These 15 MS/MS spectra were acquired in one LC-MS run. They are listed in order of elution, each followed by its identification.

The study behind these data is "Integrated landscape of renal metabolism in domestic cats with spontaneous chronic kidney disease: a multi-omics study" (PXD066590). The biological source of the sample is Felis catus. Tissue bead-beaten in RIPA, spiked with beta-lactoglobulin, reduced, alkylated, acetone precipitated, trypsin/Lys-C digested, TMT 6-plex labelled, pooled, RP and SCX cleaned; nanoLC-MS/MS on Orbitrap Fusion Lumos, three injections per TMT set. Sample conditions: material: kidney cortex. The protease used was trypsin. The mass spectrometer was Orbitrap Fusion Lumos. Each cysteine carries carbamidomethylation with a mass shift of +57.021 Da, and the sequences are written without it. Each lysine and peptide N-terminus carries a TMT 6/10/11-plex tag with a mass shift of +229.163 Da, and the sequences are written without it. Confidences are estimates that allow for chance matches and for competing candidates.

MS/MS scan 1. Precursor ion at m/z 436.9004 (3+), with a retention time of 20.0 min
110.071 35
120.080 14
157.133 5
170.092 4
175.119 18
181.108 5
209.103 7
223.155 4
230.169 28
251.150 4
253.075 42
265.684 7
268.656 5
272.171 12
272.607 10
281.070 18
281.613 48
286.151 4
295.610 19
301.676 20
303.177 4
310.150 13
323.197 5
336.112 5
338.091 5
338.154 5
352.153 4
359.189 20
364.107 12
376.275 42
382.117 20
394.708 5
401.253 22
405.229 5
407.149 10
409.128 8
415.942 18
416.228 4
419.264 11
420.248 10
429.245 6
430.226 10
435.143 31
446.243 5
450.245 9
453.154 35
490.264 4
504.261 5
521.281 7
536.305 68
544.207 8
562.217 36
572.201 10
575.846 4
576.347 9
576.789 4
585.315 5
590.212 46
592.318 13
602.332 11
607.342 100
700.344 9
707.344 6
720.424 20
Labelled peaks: y1 (175.119), y2 (303.177), y3 (450.245), y4 (521.281), y5 (592.318), y6 (707.344), b3^2+ (301.676), b4^2+ (359.189), b5^2+ (394.708), b6^2+ (430.226), y2-NH3 (286.151), y4-NH3 (504.261), b3-NH3 (585.315), b4-NH3 (700.344), immonium F (120.080), cleaved tag (230.169)
Hits:
1) RTDDAAFQR [fairly confident, 90%]
Modified residues: only the fixed ones
Backbone bonds with an ion: 6 of 8
Taxon: Felis catus
Neutral mass: 1307.679 Da

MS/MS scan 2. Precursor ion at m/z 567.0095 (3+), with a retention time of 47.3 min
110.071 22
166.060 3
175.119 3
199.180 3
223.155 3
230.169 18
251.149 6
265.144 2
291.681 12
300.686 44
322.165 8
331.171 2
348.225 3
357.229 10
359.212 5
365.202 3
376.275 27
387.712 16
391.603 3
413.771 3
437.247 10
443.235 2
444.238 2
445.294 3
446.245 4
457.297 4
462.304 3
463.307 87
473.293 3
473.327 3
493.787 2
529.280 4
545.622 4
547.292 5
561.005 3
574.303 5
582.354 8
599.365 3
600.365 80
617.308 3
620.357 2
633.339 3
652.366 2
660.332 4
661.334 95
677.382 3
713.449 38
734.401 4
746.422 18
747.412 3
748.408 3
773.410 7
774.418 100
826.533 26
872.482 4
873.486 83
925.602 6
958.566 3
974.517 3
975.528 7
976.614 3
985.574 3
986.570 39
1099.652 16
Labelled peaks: y1 (376.275), y2 (463.307), y3 (600.365), y3^2+ (300.686), y4 (713.449), y4^2+ (357.229), y5 (826.533), y5^2+ (413.771), y6 (925.602), b1 (359.212), b2 (446.245), b3 (547.292), b4 (661.334), b5 (774.418), b6 (873.486), b7 (986.570), b8 (1099.652), y2-H2O (445.294), y2-H2O^2+ (223.155), y3-H2O (582.354), y3-H2O^2+ (291.681), y4-H2O^2+ (348.225), b3-H2O (529.280), a4 (633.339), a5 (746.422), precursor-H2O^3+ (561.005), int IH (251.149), immonium H (110.071), cleaved tag (230.169)
Hits:
1) ESTNIVIIHSK [confident, 99%]
Modified residues: only the fixed ones
Backbone bonds with an ion: 10 of 10
Taxon: Felis catus
Neutral mass: 1698.007 Da

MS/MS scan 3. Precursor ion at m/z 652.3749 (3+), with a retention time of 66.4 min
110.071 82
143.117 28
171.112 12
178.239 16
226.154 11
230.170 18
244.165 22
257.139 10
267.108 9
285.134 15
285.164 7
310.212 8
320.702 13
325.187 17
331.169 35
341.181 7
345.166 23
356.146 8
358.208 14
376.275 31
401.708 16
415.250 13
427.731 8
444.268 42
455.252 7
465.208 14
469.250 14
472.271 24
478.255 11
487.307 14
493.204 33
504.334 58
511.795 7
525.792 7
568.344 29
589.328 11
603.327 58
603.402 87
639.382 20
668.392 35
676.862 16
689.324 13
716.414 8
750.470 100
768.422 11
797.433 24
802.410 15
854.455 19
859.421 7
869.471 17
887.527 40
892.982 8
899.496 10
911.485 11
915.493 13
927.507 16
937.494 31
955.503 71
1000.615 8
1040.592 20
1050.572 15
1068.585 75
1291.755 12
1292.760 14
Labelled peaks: y1 (376.275), y2 (504.334), y3 (603.402), y4 (750.470), y5 (887.527), y5^2+ (444.268), y6 (1000.615), b2 (415.250), b3 (472.271), b5 (668.392), b6 (797.433), b7 (854.455), b8 (955.503), b9 (1068.585), b10^2+ (603.327), b11^2+ (676.862), y2-NH3 (487.307), b8-H2O (937.494), b9-H2O (1050.572), a8 (927.507), a9 (1040.592), int HF-CO (257.139), int HF (285.134), immonium H (110.071), cleaved tag (230.170)
Hits:
1) GQGPVEGTIHFVQK [confident, 99%]
Modified residues: only the fixed ones
Backbone bonds with an ion: 11 of 13
Taxon: Felis catus
Neutral mass: 1954.103 Da

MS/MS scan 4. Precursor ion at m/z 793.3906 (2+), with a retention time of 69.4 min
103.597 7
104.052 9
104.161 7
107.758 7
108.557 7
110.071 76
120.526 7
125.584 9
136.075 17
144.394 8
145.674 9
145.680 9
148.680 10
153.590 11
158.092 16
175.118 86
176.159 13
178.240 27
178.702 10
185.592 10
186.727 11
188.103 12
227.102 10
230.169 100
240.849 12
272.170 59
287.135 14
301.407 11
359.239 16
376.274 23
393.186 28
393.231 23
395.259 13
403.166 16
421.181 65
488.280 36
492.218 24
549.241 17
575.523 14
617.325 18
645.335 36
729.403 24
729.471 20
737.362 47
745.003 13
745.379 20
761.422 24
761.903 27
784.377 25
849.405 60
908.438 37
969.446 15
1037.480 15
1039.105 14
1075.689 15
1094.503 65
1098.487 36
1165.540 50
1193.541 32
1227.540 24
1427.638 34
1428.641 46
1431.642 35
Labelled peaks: y1 (175.118), y3 (359.239), y4 (488.280), y5 (617.325), y7 (849.405), y10 (1193.541), b1 (393.231), b4 (737.362), b6 (969.446), b7 (1098.487), b8 (1227.540), y1-NH3 (158.092), precursor-H2O^2+ (784.377), immonium M (104.052), immonium Y (136.075), cleaved tag (230.169)
Hits:
1) YTQDTMEEALR [confident, 99%]
Modified residues: only the fixed ones
Backbone bonds with an ion: 6 of 10
Taxon: Felis catus
Neutral mass: 1584.767 Da

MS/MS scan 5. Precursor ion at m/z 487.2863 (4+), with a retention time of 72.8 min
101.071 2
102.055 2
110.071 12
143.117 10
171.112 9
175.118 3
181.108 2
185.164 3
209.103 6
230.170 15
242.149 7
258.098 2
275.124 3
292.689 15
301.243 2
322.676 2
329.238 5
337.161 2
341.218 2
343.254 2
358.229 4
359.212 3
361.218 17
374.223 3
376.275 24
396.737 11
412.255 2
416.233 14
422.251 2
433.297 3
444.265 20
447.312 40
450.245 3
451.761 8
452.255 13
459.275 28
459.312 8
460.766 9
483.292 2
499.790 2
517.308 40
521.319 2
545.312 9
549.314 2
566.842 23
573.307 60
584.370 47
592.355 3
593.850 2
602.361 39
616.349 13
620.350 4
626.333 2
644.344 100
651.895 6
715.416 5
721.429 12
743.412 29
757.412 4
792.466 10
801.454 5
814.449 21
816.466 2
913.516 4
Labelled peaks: y1 (376.275), y2 (447.312), y3 (584.370), y3^2+ (292.689), y4 (721.429), y4^2+ (361.218), y5 (792.466), y5^2+ (396.737), y6^2+ (460.766), y7^2+ (517.308), y8^2+ (566.842), y9^2+ (602.361), y10^2+ (651.895), b1 (329.238), b2 (444.265), b3 (573.307), b4 (644.344), b5 (743.412), b6 (814.449), b7 (913.516), y6-NH3^2+ (452.255), y9-NH3^2+ (593.850), b4-H2O (626.333), a1 (301.243), a3 (545.312), a4 (616.349), a5 (715.416), int AV-CO (143.117), int AV (171.112), int AH-CO (181.108), int AH (209.103), int LQ (242.149), int HH (275.124), int QAH (337.161), int VLQ (341.218), int AVLQ (412.255), int LQAH (450.245), immonium Q (101.071), immonium E (102.055), immonium H (110.071), cleaved tag (230.170)
Hits:
1) VDEAVAVLQAHHAK [confident, 99%]
Modified residues: only the fixed ones
Backbone bonds with an ion: 13 of 13
Taxon: Felis catus
Neutral mass: 1945.116 Da

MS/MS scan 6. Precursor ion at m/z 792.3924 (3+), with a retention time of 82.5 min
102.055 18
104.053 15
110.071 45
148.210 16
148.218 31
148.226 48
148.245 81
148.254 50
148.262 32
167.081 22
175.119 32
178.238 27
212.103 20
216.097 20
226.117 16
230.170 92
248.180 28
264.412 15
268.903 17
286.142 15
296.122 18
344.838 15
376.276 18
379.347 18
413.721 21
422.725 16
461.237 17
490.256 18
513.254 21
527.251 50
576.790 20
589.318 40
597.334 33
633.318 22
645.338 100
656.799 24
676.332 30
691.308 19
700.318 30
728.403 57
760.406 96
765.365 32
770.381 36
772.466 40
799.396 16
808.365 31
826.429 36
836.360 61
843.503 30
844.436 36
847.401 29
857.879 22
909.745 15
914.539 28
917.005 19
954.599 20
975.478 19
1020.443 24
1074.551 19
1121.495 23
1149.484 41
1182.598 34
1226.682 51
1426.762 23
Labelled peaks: y1 (175.119), y7 (772.466), y8 (843.503), y9 (914.539), y12 (1226.682), b2 (461.237), b4 (676.332), b5 (836.360), b7 (1020.443), b8 (1149.484), a5 (808.365), a8 (1121.495), immonium E (102.055), cleaved tag (230.170)
Hits:
1) ACQSCPSEPNTAALQTALAR [fairly confident, 90%]
Modified residues: only the fixed ones
Backbone bonds with an ion: 9 of 19
Taxon: Felis catus
Neutral mass: 2374.155 Da

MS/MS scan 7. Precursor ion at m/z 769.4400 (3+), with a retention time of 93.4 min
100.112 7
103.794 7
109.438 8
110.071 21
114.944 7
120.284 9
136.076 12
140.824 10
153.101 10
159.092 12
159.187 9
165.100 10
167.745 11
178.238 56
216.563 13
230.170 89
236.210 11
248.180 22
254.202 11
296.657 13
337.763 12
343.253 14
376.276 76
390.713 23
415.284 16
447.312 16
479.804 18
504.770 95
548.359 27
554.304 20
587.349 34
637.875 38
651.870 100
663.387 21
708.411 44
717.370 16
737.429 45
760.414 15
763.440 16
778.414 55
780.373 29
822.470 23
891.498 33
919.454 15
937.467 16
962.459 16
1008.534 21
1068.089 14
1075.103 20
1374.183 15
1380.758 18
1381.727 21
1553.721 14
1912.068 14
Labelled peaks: y1 (376.276), y2 (447.312), y3 (548.359), y4 (663.387), y5 (778.414), y6 (891.498), b3^2+ (415.284), b4^2+ (479.804), b6^2+ (587.349), b7^2+ (651.870), b8^2+ (708.411), b10^2+ (822.470), precursor-H2O^3+ (763.440), cleaved tag (230.170)
Hits:
1) KLEETNELLDDTAK [confident, 99%]
Modified residues: only the fixed ones
Backbone bonds with an ion: 10 of 13
Taxon: Felis catus
Neutral mass: 2305.298 Da

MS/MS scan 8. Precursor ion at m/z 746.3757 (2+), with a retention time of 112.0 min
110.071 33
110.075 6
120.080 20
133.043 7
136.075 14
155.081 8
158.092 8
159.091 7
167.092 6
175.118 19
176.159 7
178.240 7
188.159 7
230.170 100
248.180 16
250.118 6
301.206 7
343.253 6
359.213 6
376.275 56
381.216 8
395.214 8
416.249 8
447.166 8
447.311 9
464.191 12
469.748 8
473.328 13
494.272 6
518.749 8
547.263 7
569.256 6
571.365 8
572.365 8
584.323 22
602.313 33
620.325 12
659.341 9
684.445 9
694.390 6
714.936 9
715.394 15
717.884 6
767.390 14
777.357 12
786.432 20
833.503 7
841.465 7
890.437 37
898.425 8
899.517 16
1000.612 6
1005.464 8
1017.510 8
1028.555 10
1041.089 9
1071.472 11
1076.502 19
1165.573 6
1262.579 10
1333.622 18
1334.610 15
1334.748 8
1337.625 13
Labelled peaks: y1 (175.118), y3 (464.191), y6 (777.357), y7 (890.437), y8 (1005.464), y9 (1076.502), b1 (416.249), b3 (602.313), b4 (715.394), b5 (786.432), b6 (899.517), b7 (1028.555), y1-NH3 (158.092), y3-NH3 (447.166), immonium C(cam) (133.043), immonium W (159.091), cleaved tag (230.170)
Hits:
1) WADIALECER [confident, 99%]
Modified residues: only the fixed ones
Backbone bonds with an ion: 8 of 9
Taxon: Felis catus
Neutral mass: 1490.737 Da

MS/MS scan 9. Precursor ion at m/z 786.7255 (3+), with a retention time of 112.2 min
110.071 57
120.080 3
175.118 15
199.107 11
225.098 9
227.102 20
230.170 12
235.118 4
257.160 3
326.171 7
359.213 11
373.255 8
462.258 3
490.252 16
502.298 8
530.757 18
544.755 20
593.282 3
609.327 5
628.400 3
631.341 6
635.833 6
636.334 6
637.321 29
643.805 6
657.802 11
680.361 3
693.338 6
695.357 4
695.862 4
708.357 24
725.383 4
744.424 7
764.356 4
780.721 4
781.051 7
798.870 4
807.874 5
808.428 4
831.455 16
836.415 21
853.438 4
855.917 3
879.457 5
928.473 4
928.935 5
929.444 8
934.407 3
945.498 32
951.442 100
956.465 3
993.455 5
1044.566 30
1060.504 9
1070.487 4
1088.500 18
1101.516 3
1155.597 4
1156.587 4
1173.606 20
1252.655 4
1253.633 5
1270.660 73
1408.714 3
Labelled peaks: y1 (175.118), y3 (373.255), y4 (502.298), y5 (631.341), y6 (744.424), y7 (831.455), y8 (945.498), y9 (1044.566), y10 (1173.606), y11 (1270.660), y11^2+ (635.833), b1 (359.213), b2 (490.252), b3 (637.321), b4 (708.357), b5 (836.415), b6 (951.442), b7 (1088.500), b7^2+ (544.755), b8^2+ (593.282), b9^2+ (657.802), b11^2+ (764.356), b12^2+ (807.874), b14^2+ (928.935), b15^2+ (993.455), y2-NH3 (257.160), y8-NH3 (928.473), y10-H2O (1155.597), y10-NH3 (1156.587), y11-H2O (1252.655), y11-NH3 (1253.633), y12-H2O^2+ (695.357), b6-NH3 (934.407), b7-H2O (1070.487), b12-H2O^2+ (798.870), a2 (462.258), a3 (609.327), a4 (680.361), a7 (1060.504), precursor-H2O^3+ (780.721), precursor-NH3^3+ (781.051), int PE-CO (199.107), int PE (227.102), int HP (235.118), int PEV (326.171), immonium H (110.071), immonium F (120.080), cleaved tag (230.170), y11^2+ isotope (636.334), y12-H2O^2+ isotope (695.862), b14^2+ isotope (929.444)
Hits:
1) EMFAQDHPEVNSLEEVVR [confident, 99%]
Modified residues: only the fixed ones
Backbone bonds with an ion: 16 of 17
Taxon: Felis catus
Neutral mass: 2357.155 Da

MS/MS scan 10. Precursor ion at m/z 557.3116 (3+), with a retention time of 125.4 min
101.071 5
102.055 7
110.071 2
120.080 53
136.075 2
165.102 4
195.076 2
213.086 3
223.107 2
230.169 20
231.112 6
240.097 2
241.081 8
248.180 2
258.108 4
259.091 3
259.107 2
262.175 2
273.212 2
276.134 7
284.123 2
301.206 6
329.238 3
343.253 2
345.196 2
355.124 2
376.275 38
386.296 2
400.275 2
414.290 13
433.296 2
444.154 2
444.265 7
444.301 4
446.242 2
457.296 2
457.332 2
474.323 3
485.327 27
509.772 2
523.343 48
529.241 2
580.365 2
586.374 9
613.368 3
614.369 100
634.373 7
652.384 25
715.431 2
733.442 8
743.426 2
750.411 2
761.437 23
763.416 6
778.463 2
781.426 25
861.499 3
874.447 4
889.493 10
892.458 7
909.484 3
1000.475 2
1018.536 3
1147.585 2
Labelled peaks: y1 (376.275), y2 (523.343), y2^2+ (262.175), y3 (652.384), y4 (781.426), y5 (909.484), b1 (301.206), b2 (414.290), b3 (485.327), b4 (614.369), b5 (761.437), b6 (889.493), b7 (1018.536), b8 (1147.585), y3-H2O (634.373), y4-H2O (763.416), y5-NH3 (892.458), y5-H2O^2+ (446.242), b5-H2O (743.426), a1 (273.212), a2 (386.296), a3 (457.332), a4 (586.374), a5 (733.442), a6 (861.499), int QE-H2O (240.097), int EE-H2O (241.081), int QE (258.108), int EE (259.091), int FQ (276.134), immonium Q (101.071), immonium E (102.055), immonium F (120.080), cleaved tag (230.169)
Hits:
1) ALAEFQEEFK [confident, 99%]
Modified residues: only the fixed ones
Backbone bonds with an ion: 9 of 9
Taxon: Felis catus
Neutral mass: 1668.913 Da

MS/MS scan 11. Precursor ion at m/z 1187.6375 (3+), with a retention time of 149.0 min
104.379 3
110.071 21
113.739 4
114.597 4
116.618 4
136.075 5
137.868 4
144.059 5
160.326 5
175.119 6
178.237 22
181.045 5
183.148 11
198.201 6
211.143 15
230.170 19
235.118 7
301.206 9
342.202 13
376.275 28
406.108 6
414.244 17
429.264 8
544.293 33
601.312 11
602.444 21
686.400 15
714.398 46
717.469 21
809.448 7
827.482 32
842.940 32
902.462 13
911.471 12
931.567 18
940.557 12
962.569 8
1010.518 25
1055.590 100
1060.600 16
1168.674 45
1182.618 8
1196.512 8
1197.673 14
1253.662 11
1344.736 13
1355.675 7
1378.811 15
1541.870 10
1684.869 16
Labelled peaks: y1 (376.275), y3 (602.444), y4 (717.469), y6 (931.567), y7 (1060.600), y8 (1197.673), y9 (1344.736), y12 (1684.869), y12^2+ (842.940), y13^2+ (911.471), y15^2+ (1010.518), y19^2+ (1253.662), b1 (301.206), b2 (429.264), b3 (544.293), b4 (601.312), b5 (714.398), b6 (827.482), b7 (940.557), b8 (1055.590), b9 (1168.674), b11 (1378.811), b12 (1541.870), b19^2+ (1182.618), y13-H2O^2+ (902.462), a5 (686.400), int LP-CO (183.148), int LP (211.143), int HP (235.118), int ILD (342.202), immonium H (110.071), immonium Y (136.075), cleaved tag (230.170)
Hits:
1) AQDGIILDLPLYPTHPQDFHEVDDLIK [confident, 99%]
Modified residues: only the fixed ones
Backbone bonds with an ion: 20 of 26
Taxon: Felis catus
Neutral mass: 3559.891 Da

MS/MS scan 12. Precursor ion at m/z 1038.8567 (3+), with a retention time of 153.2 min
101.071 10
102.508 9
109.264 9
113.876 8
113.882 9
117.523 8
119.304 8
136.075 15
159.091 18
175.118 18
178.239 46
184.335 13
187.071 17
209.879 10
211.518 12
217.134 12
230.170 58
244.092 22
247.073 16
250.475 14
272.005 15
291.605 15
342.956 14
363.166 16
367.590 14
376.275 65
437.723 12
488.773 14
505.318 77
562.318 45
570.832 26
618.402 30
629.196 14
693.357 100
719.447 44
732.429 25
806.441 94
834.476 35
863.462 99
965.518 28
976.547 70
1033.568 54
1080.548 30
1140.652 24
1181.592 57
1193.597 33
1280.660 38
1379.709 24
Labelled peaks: y1 (376.275), y2 (505.318), y3 (618.402), y4 (719.447), y5 (834.476), y6 (965.518), y7 (1080.548), y8 (1181.592), y9 (1280.660), b3 (562.318), b4 (693.357), b5 (806.441), b6 (863.462), b7 (976.547), b8 (1033.568), b9 (1193.597), int GE (187.071), int GEG (244.092), int DM (247.073), cleaved tag (230.170)
Hits:
1) NFAMIGLGCGEGGEIVVTDMDTIEK [confident, 99%]
Modified residues: only the fixed ones
Backbone bonds with an ion: 16 of 24
Taxon: Felis catus
Neutral mass: 3113.548 Da

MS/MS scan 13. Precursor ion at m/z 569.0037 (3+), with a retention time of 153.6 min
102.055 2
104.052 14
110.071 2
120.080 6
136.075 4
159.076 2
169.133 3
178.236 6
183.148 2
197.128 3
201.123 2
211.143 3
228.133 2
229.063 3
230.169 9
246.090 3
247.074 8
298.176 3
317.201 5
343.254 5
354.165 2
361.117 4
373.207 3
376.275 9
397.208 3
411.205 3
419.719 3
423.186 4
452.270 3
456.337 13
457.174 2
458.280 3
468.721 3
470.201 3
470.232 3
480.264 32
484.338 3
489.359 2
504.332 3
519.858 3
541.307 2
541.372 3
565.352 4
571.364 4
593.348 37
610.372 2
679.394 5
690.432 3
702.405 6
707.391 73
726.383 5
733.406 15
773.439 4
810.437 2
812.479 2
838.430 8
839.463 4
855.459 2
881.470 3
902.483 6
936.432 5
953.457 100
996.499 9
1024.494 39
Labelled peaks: y1 (376.275), y2 (489.359), y4 (690.432), b1 (343.254), b2 (458.280), b3 (571.364), b4 (702.405), b5 (773.439), b6 (902.483), immonium E (102.055), immonium M (104.052), cleaved tag (230.169)
Hits:
1) LDLMAEISNLK [fairly confident, 90%]
Modified residues: only the fixed ones
Backbone bonds with an ion: 9 of 10
Taxon: Felis catus
Neutral mass: 1703.989 Da

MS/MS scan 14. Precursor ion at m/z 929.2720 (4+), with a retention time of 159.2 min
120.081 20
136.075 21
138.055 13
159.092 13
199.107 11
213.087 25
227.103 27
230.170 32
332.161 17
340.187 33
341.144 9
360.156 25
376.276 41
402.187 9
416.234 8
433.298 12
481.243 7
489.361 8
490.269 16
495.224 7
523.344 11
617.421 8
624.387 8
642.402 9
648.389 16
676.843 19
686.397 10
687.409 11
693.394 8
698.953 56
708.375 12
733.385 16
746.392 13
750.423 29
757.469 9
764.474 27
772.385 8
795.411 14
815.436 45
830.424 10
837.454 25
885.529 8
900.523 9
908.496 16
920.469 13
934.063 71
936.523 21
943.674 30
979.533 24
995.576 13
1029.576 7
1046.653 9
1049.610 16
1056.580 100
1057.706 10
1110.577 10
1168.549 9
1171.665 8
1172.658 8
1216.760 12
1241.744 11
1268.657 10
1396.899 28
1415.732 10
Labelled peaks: y1 (376.276), y4 (943.674), y8 (1396.899), y8^2+ (698.953), y9^2+ (764.474), y11^2+ (885.529), y12^2+ (934.063), b4 (686.397), b5 (815.436), b7 (1056.580), b9 (1268.657), b10 (1415.732), int PE-CO (199.107), int PD (213.087), int PE (227.103), int PEI (340.187), int QPD (341.144), int PDF (360.156), int FYVA (481.243), immonium F (120.081), immonium Y (136.075), cleaved tag (230.170)
Hits:
1) ILDDEIQPDFYVAVPEIMPELNPLKK [fairly confident, 90%]
Modified residues: only the fixed ones
Backbone bonds with an ion: 11 of 25
Taxon: Felis catus
Neutral mass: 3713.059 Da

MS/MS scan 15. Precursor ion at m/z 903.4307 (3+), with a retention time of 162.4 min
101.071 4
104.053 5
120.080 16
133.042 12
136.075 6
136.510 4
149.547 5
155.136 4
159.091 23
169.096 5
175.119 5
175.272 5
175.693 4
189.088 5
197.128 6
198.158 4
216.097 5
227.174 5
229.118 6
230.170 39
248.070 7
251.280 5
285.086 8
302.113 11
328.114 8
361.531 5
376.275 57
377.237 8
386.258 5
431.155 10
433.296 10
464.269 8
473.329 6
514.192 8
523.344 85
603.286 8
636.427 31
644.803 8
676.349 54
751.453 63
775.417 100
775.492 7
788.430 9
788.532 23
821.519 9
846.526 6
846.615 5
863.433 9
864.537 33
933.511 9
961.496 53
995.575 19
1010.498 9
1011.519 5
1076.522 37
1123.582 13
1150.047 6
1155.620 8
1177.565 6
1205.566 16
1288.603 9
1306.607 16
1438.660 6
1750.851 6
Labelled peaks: y1 (376.275), y2 (523.344), y3 (636.427), y4 (751.453), y5 (864.537), y6 (995.575), b1 (377.237), b2 (464.269), b4 (676.349), b5 (775.417), b6 (961.496), b7 (1076.522), b8 (1205.566), b9 (1306.607), y5-H2O (846.526), b9-H2O (1288.603), a8 (1177.565), int LD (229.118), int CS (248.070), int WD (302.113), int WDE (431.155), immonium M (104.053), immonium F (120.080), immonium C(cam) (133.042), immonium W (159.091), cleaved tag (230.170)
Hits:
1) FSPDVWDETCSCMLDIFK [confident, 99%]
Modified residues: only the fixed ones
Backbone bonds with an ion: 14 of 17
Taxon: Felis catus
Neutral mass: 2707.270 Da